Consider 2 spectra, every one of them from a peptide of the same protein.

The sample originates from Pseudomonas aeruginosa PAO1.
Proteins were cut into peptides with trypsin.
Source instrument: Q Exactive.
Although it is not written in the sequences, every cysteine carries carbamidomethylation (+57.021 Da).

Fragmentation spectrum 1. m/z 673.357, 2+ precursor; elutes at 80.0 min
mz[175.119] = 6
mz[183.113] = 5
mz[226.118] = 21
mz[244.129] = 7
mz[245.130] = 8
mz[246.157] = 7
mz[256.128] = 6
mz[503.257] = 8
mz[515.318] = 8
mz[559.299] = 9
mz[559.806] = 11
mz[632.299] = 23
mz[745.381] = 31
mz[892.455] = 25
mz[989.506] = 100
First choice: LDKPFLEGAEAR
Estimated confidence: firm, 99%
Interpreted peaks: {"y1": 175.119, "y2": 246.157, "y5": 503.257, "y6": 632.299, "y7": 745.381, "y8": 892.455, "y9": 989.506, "y10^2": 559.299, "internal-DK": 244.129, "internal-PF": 245.130, "y10^2 13C": 559.806}

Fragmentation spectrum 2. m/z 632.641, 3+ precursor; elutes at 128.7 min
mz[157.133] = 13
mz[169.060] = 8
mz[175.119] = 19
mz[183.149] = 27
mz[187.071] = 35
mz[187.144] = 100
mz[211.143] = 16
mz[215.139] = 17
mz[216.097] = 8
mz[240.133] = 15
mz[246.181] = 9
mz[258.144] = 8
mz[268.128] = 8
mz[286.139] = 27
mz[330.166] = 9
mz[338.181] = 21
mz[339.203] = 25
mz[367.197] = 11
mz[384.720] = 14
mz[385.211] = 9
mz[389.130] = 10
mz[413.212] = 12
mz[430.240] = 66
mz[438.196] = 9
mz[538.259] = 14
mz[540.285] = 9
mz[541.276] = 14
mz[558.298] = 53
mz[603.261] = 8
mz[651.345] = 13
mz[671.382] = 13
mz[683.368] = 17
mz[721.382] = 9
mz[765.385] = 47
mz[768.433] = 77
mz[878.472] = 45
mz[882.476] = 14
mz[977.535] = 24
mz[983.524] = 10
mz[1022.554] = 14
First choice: TIDASDFYTNPIQPSAR
Estimated confidence: firm, 99%
Interpreted peaks: {"y1": 175.119, "y4": 430.240, "y5": 558.298, "y6": 671.382, "y7": 768.433, "y7^2": 384.720, "y8": 882.476, "y9": 983.524, "b2": 215.139, "b3": 330.166, "b6": 603.261, "y4-17": 413.212, "y5-18": 540.285, "y5-17": 541.276, "a2": 187.144, "internal-PI-28": 183.149, "internal-DA": 187.071, "internal-PI": 211.143, "internal-TN": 216.097, "internal-PIQ": 339.203, "internal-DASD": 389.130}

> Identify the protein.
Phosphoserine aminotransferase (serC, Q9HZ66).

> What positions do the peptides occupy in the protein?
TIDASDFYTNPIQPSAR (278-294), LDKPFLEGAEAR (308-319).

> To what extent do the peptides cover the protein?
8% (29 of 361 residues).